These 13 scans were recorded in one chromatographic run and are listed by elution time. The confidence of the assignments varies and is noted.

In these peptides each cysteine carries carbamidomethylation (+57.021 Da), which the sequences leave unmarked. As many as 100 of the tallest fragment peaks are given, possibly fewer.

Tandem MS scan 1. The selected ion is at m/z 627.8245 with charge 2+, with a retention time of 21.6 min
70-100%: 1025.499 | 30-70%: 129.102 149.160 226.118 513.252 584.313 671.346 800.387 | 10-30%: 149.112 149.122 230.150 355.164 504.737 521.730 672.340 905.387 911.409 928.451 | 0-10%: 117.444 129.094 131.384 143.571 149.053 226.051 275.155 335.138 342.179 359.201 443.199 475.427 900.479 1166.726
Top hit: TKPQESPGAPSR
Posterior probability: 99%
Precursor mass error: -1.6 ppm | Cleavages seen: 6 of 11 | Taxon: Homo sapiens
Ion assignments: y(10) at 1025.499, y(8) at 800.387, b(6) at 671.346, y(10)++ at 513.252, b(5) at 584.313, internal-PQ at 226.118, y(9) at 928.451, b(2) at 230.150, y(10)-NH3++ at 504.737, y(9)-NH3 at 911.409, y(3)-NH3 at 342.179, y(3) at 359.201

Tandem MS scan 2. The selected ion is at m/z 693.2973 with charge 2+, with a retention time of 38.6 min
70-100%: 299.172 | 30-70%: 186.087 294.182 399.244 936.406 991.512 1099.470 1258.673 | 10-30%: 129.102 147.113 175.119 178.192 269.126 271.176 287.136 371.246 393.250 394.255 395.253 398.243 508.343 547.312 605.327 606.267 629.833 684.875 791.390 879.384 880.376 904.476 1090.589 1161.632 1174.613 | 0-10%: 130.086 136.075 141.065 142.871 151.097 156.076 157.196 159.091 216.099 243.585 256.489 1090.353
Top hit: ASQYGWSGNMER
Posterior probability: 90%
Precursor mass error: -2.1 ppm | Cleavages seen: 5 of 11
Ion assignments: y(8) at 936.406, y(9) at 1099.470, y(7) at 879.384, y(1) at 175.119, y(5) at 606.267, b(3) at 287.136, b(3)-H2O at 269.126, imm Y at 136.075, imm W at 159.091, b(2)-H2O at 141.065

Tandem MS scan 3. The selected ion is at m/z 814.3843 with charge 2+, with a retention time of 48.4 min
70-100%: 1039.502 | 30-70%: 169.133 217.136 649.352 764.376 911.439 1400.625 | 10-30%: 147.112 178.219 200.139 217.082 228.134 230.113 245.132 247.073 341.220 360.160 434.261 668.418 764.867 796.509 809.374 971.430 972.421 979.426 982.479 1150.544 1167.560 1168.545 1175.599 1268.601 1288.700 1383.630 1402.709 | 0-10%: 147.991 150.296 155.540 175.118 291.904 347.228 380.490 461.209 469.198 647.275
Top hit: LMDTQGAFDSQSTVK
Posterior probability: 99%
Precursor mass error: -1.2 ppm | Cleavages seen: 11 of 14 | Taxon: Homo sapiens
Ion assignments: y(10) at 1039.502, a(2) at 217.136, y(8) at 911.439, y(6) at 649.352, y(7) at 764.376, y(13) at 1383.630, y(9) at 982.479, b(2) at 245.132, b(3) at 360.160, y(11)-NH3 at 1150.544, y(11) at 1167.560, y(12) at 1268.601, internal-DT at 217.082, y(4) at 434.261, b(9) at 979.426, internal-MD at 247.073, y(1) at 147.112, internal-TQ at 230.113, b(4) at 461.209, y(3) at 347.228

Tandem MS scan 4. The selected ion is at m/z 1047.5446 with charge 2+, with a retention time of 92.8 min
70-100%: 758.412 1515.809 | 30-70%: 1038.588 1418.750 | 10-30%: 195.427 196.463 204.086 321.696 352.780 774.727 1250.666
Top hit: TGFTATPPAPDSPQEPLVLR
Posterior probability: 60%
Lower-ranked matches: other [40%]
Ion assignments: y(14) at 1515.809, y(14)++ at 758.412, y(9) at 1038.588, y(13) at 1418.750, y(11) at 1250.666

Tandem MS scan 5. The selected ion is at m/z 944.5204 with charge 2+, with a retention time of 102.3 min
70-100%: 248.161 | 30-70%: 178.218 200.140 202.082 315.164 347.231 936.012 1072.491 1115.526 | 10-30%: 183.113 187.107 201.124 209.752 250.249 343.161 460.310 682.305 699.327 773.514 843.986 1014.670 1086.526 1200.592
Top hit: SNLNDSDKLQLLSLVTK
Posterior probability: 90%
Precursor mass error: -2.7 ppm | Cleavages seen: 7 of 16 | Taxon: Homo sapiens
Ion assignments: y(2) at 248.161, b(2) at 202.082, precursor-NH3++ at 936.012, y(3) at 347.231, b(10) at 1115.526, b(3) at 315.164, y(7) at 773.514, y(9) at 1014.670, internal-LND at 343.161, y(15)++ at 843.986, y(4) at 460.310, internal-LS at 201.124, internal-LS-H2O at 183.113

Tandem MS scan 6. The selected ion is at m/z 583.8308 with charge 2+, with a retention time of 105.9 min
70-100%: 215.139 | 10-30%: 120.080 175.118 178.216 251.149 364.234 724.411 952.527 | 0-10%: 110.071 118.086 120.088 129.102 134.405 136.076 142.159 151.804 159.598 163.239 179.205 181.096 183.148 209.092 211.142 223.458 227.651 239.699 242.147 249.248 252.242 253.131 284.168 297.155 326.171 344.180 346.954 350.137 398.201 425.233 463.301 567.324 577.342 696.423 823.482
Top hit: LHLVNFVEPV
Posterior probability: 99%
Precursor mass error: -2.1 ppm | Cleavages seen: 8 of 9 | Taxon: Homo sapiens
Ion assignments: y(2) at 215.139, b(3) at 364.234, b(6) at 724.411, b(8) at 952.527, b(2) at 251.149, imm F at 120.080, b(7) at 823.482, b(5) at 577.342, b(4) at 463.301, y(3)-H2O at 326.171, imm H at 110.071, y(1) at 118.086, y(3) at 344.180, y(4)-H2O at 425.233

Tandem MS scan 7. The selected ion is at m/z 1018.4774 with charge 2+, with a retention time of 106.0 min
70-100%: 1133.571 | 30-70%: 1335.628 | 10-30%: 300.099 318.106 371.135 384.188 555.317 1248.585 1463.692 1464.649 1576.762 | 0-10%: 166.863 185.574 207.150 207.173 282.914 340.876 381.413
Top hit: EGMAALQSDPWQQE[Methyl]LYR
Posterior probability: 30%
Lower-ranked matches: EGMAALQSDPWQQELYR[Methyl] [10%]; other [60%]
Ion assignments for the leading candidate: y(8) at 1133.571, y(10) at 1335.628, y(11) at 1463.692, y(12) at 1576.762, y(9) at 1248.585, b(4)-H2O at 371.135, b(3)-H2O at 300.099, b(3) at 318.106

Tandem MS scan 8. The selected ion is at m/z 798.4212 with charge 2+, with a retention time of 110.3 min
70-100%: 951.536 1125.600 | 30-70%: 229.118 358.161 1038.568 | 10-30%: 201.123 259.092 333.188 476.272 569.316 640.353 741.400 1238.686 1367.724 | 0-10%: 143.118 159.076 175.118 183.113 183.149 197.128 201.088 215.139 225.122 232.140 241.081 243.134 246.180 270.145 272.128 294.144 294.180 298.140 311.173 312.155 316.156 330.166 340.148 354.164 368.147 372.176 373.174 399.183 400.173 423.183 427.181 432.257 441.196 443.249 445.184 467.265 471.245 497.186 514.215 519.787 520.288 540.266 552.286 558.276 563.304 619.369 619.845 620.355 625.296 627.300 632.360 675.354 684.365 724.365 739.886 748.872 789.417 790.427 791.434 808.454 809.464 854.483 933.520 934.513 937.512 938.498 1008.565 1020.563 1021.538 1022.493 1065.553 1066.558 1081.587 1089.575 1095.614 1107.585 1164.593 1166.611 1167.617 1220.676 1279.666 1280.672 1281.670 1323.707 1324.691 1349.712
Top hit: VEELSSPLTAHVTGR
Posterior probability: 99%
Precursor mass error: -2.3 ppm | Cleavages seen: 13 of 14 | Taxon: Homo sapiens
Ion assignments: y(9) at 951.536, y(11) at 1125.600, b(2) at 229.118, y(10) at 1038.568, b(3) at 358.161, a(2) at 201.123, y(7) at 741.400, y(12) at 1238.686, y(5) at 569.316, y(6) at 640.353, y(3) at 333.188, y(9)++ at 476.272, internal-EE at 259.092, y(13) at 1367.724, internal-PLTAH at 520.288, b(4) at 471.245, y(4) at 432.257, y(8) at 854.483, internal-LT at 215.139, y(9)-NH3 at 934.513, y(2) at 232.140, y(12)++ at 619.845, a(3) at 330.166, y(10)++ at 519.787, internal-EL at 243.134, internal-EEL at 372.176, internal-EEL-H2O at 354.164, y(11)-H2O at 1107.585, internal-EE-H2O at 241.081, y(11)++ at 563.304, y(13)++ at 684.365, b(11) at 1164.593, y(10)-NH3 at 1021.538, a(4) at 443.249, b(6)-H2O at 627.300, internal-LT-H2O at 197.128, y(9)-H2O at 933.520, b(5)-H2O at 540.266, y(1) at 175.118, y(14)-H2O++ at 739.886, precursor-H2O++ at 789.417, y(5)-NH3 at 552.286, b(5) at 558.276, internal-EL-H2O at 225.122, y(10)-H2O at 1020.563, y(9)-H2O++ at 467.265, b(3)-H2O at 340.148, y(13)-H2O at 1349.712, y(12)-H2O at 1220.676, internal-TG at 159.076

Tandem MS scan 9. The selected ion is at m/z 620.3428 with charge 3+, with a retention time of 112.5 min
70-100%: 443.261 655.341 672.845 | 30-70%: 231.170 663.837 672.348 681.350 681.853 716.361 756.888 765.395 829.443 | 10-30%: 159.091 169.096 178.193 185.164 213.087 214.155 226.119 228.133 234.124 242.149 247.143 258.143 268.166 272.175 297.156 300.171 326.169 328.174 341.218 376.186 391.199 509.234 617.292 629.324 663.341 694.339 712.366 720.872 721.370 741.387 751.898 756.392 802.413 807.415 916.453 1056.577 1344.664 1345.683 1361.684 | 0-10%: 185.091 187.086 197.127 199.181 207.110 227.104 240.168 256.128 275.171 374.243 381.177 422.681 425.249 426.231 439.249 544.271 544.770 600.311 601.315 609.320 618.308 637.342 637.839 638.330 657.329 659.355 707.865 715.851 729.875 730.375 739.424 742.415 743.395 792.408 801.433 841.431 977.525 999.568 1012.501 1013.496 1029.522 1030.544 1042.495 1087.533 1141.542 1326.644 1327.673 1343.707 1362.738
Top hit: QLVFHIGHGDLGSPAVLV
Posterior probability: 80%
Lower-ranked matches: other [20%]
Ion assignments: b(13)-H2O++ isotope at 672.845, y(2) at 231.170, b(15)++ at 765.395, b(13)-H2O++ at 672.348, b(15)-NH3++ at 756.888, b(13)++ isotope at 681.853, b(13)++ at 681.350, b(2) at 242.149, b(12)-NH3++ at 629.324, b(14)-NH3++ at 721.370, b(15)-H2O++ at 756.392, a(2) at 214.155, b(3) at 341.218, internal-LGS at 258.143, internal-PAV at 268.166, b(13)-NH3 at 1344.664, b(14)-H2O++ at 720.872, b(13) at 1361.684, b(14)++ isotope at 730.375, b(14)++ at 729.875, b(10)-NH3 at 1087.533, b(12)++ at 637.839, b(11)++ at 609.320, b(10)-NH3++ isotope at 544.770, b(10)-NH3++ at 544.271, internal-SPA at 256.128

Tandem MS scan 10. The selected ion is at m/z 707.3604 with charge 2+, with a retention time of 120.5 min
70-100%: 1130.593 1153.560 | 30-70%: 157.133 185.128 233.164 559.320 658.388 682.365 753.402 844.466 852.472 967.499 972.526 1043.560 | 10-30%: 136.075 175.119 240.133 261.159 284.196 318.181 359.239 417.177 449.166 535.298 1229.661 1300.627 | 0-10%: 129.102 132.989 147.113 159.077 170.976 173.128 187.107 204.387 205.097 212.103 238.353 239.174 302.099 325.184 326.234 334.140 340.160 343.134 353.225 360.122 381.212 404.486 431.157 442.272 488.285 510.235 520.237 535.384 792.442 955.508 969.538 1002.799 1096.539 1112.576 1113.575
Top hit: IFGEDVAFGGVFR
Posterior probability: 99%
Precursor mass error: -1.8 ppm | Cleavages seen: 9 of 12 | Taxon: Homo sapiens
Ion assignments: y(11) at 1153.560, y(7) at 753.402, a(2) at 233.164, y(6) at 682.365, y(9) at 967.499, y(8) at 852.472, y(5) at 535.298, y(1) at 175.119, y(12) at 1300.627, b(2) at 261.159, b(3) at 318.181, internal-FGED at 449.166, y(10) at 1096.539, internal-GED at 302.099, internal-FGE at 334.140

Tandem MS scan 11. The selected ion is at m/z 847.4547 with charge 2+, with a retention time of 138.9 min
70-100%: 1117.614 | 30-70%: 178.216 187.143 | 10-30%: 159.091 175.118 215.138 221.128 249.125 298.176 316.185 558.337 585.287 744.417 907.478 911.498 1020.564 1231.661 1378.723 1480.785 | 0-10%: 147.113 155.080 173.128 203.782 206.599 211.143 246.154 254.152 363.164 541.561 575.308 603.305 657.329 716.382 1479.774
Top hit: TITFNPLYWNVVAR
Posterior probability: 99%
Precursor mass error: -2.3 ppm | Cleavages seen: 10 of 13 | Taxon: Homo sapiens
Ion assignments: y(9) at 1117.614, a(2) at 187.143, y(7) at 907.478, y(10) at 1231.661, y(6) at 744.417, b(2) at 215.138, internal-TF-CO at 221.128, imm W at 159.091, b(3)-H2O at 298.176, y(11) at 1378.723, b(3) at 316.185, y(5) at 558.337, y(12) isotope at 1480.785, internal-TF at 249.125, y(1) at 175.118, y(8) at 1020.564, y(12) at 1479.774, internal-TFN at 363.164, b(6)-NH3 at 657.329, y(2) at 246.154, internal-PL at 211.143

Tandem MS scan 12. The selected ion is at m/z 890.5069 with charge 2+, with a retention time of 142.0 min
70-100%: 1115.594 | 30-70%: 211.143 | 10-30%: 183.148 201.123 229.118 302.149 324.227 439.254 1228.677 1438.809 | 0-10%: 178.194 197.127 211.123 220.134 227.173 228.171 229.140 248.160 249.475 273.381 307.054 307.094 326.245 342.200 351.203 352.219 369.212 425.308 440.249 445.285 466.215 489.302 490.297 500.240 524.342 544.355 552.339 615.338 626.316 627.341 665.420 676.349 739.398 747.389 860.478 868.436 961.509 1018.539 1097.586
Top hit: DLLPLLPGTIAGEIESK[Methyl]
Posterior probability: 25%
Lower-ranked matches: DLLPLLPGTIAGE[Methyl]IESK [25%]; DLLPLLPGTIAGEIE[Methyl]SK [25%]; other [25%]
Ion assignments for the leading candidate: y(11) at 1115.594, internal-LP at 211.143, internal-LP-CO at 183.148, internal-LLP at 324.227, a(2) at 201.123, b(4) at 439.254, y(14) at 1438.809, b(2) at 229.118, y(12) at 1228.677, b(5) at 552.339, y(7) at 747.389, y(6) at 676.349, b(3) at 342.200, a(5) at 524.342, y(10) at 1018.539, y(2) at 248.160, y(8) at 860.478, b(6) at 665.420, y(11)-H2O at 1097.586, internal-LPGT at 369.212, y(9) at 961.509, internal-PGTIA at 440.249, internal-LL at 227.173

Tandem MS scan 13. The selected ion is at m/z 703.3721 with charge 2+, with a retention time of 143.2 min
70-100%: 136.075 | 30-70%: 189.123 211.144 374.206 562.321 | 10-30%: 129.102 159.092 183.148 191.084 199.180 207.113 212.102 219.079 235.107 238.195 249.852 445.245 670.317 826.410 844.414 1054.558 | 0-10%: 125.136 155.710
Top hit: SMLDQLGVPLYAV
Posterior probability: 90%
Precursor mass error: -1.9 ppm | Cleavages seen: 4 of 12 | Taxon: Homo sapiens
Ion assignments: imm Y at 136.075, y(5) at 562.321, y(2) at 189.123, internal-PLY at 374.206, internal-PL at 211.144, internal-PLYA at 445.245, internal-PL-CO at 183.148, internal-YA-CO at 207.113, b(10) at 1054.558, internal-YA at 235.107, b(8) at 844.414, a(2) at 191.084, b(2) at 219.079, b(8)-H2O at 826.410, b(6)-H2O at 670.317

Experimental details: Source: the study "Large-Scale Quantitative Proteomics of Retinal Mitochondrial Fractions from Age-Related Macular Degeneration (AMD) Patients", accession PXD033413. This sample is of Homo sapiens origin. Experimental condition: material: retinal pigment epithelium, organelle-enriched fraction; clinical group: early AMD (Minnesota Grading System stage 2). Proteins were digested with trypsin. The instrument was Orbitrap Fusion Lumos.